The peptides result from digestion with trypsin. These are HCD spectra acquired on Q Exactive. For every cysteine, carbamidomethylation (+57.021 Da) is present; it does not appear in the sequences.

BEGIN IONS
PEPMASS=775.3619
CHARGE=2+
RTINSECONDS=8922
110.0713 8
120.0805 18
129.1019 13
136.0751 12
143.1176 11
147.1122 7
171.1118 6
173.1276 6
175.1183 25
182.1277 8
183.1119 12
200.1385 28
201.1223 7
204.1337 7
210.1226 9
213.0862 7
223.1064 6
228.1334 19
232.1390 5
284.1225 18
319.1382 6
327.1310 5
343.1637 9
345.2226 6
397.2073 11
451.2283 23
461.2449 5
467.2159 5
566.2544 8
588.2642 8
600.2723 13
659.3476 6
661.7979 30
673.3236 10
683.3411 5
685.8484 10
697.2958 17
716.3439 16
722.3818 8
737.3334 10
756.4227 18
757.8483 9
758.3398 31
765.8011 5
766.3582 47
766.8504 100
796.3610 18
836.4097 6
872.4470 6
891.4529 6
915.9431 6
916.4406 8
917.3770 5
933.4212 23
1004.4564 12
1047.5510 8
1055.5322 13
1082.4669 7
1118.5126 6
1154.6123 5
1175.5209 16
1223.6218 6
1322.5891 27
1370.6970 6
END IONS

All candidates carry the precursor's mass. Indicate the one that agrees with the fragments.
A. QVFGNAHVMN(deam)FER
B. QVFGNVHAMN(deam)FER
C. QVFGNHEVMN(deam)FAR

A - QVFGNAHVMN(deam)FER. Number of matched b and y ions: 13 for A, 11 for B and 8 for C.

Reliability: 0.99
Peak annotations: {"766.85": "precursor-NH3 2+", "766.36": "precursor-H2O 2+", "661.80": "y11 2+", "200.14": "a2", "1322.59": "y11", "175.12": "y1", "451.23": "y3", "933.42": "y7", "228.13": "b2", "120.08": "F immonium", "796.36": "y6", "697.30": "y5", "1175.52": "y10", "600.27": "b6-NH3", "1004.46": "y8", "737.33": "b7-NH3", "210.12": "b2-H2O", "588.26": "y10 2+", "566.25": "y4", "110.07": "H immonium", "1082.47": "b10-NH3", "836.41": "b8-NH3", "319.14": "internal FGN", "467.22": "y7 2+"}